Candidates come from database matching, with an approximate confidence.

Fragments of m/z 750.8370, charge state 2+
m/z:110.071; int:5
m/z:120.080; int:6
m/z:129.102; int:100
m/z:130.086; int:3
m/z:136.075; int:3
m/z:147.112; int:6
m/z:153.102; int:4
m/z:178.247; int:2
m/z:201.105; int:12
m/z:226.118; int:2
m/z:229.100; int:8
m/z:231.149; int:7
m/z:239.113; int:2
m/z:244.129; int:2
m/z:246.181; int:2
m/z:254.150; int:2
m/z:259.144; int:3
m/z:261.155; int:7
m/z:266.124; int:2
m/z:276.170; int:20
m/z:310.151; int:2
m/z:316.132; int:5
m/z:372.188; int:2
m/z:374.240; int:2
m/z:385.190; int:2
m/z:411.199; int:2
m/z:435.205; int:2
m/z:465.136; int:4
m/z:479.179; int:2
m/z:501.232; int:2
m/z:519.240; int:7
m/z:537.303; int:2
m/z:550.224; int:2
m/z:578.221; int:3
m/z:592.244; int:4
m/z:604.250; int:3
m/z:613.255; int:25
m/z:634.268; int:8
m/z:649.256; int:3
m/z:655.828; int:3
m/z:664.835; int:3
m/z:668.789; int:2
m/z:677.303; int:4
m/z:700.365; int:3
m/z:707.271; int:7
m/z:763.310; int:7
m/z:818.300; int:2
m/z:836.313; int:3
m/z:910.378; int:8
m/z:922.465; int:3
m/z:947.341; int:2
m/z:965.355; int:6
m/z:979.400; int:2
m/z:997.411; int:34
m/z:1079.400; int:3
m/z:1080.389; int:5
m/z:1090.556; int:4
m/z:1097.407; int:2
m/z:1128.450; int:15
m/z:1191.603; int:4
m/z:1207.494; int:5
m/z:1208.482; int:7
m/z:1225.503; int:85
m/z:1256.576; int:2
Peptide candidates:
- FKPMSFEDEENK	very high, 99%
PTMs: none
Chemical formula: C66H97N15O23S
Calculated monoisotopic mass: 1499.6602 Da
Precursor mass error: -0.5 ppm
Share of listed intensity explained: 80%
Bonds covered: 10 of 11
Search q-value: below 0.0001
Order not fixed by the main ion series: none
Peak assignments: [(129.102, "y1-H2O"), (1225.503, "y10"), (997.411, "y8"), (613.255, "y10 2+"), (276.170, "b2"), (1128.450, "y9"), (201.105, "int. PM-CO"), (910.378, "y7"), (634.268, "y5"), (229.100, "int. PM"), (261.155, "y2"), (707.271, "int. PMSFED"), (519.240, "y4"), (1208.482, "y10-NH3"), (763.310, "y6"), (147.112, "y1"), (120.080, "imm. F"), (1207.494, "y10-H2O"), (316.132, "int. PMS"), (677.303, "y11 2+"), (592.244, "int. PMSFE"), (259.144, "b2-NH3"), (604.250, "y10-H2O 2+"), (130.086, "y1-NH3"), (979.400, "y8-H2O"), (244.129, "y2-NH3"), (479.179, "int. SFED"), (372.188, "y3-H2O"), (501.232, "y4-H2O")]
Likely interfering peptide: ATHTYNIYYGAVK, 2+, precursor 750.88. Ions: y2 246.181, b3 310.151, y4 374.240, b4 411.199, y5 537.303, y6 700.365, y9 1090.556, y10 1191.603

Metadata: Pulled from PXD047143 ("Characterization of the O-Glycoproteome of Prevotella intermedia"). Source species: Prevotella intermedia ATCC 25611 = DSM 20706. The sample: strain: ATCC 25611. Cleaved with trypsin. Acquisition was done on Orbitrap Fusion Lumos.